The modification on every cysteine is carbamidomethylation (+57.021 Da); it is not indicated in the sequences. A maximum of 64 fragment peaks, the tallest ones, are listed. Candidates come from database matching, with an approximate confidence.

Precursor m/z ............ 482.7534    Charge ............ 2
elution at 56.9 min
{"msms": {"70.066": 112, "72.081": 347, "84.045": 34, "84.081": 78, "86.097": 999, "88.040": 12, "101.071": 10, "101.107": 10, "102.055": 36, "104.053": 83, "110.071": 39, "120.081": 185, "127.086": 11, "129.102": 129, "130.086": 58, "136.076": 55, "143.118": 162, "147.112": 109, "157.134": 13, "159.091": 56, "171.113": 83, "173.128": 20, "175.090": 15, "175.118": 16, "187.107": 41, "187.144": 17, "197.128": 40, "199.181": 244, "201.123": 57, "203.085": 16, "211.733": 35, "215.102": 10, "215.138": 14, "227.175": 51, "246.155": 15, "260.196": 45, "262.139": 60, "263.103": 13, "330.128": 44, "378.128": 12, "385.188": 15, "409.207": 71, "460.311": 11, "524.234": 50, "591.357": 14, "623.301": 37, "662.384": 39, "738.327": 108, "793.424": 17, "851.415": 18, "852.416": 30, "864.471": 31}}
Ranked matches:
* LLDVDFDK (99%)
Mods: none | Calculated mass: 963.4913 Da | Mass error: +1.0 ppm | Share of listed intensity explained: 70% | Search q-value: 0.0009 | Precursor neutral mass: 963.492 Da
Ions assigned:
72.081: immonium V
84.081: immonium K-NH3
86.097: immonium L/I
88.040: immonium D
101.107: immonium K
120.081: immonium F
129.102: y1-H2O
130.086: y1-NH3
147.112: y1
187.107: internal-DV-CO
199.181: a2
215.102: internal-DV
227.175: b2
262.139: y2
263.103: internal-DF
330.128: internal-DVD
378.128: internal-DFD
409.207: y3
524.234: y4
623.301: y5
738.327: y6
851.415: y7
Further peaks fit a co-eluting peptide: VAMAMSILK (2+), giving b2 171.113, y2 260.196, y4 460.311, y6 662.384, y7 793.424, y8 864.471

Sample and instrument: Proteins co-extracted from frozen feces (Qiagen AllPrep, APP buffer precipitation); 1 µg run into one SDS gel band, in-gel reduction, alkylation and trypsin digestion; nanoLC-MS/MS with a 120 min gradient on a Q Exactive HF, data-dependent top-10. The sample: organism: human gut metagenome; material: feces; clinical group: healthy; extract: protein fraction from sequential DNA/RNA/protein extraction, in-gel tryptic digest. Protease used: trypsin. Measurements were performed with Q Exactive HF as the instrument.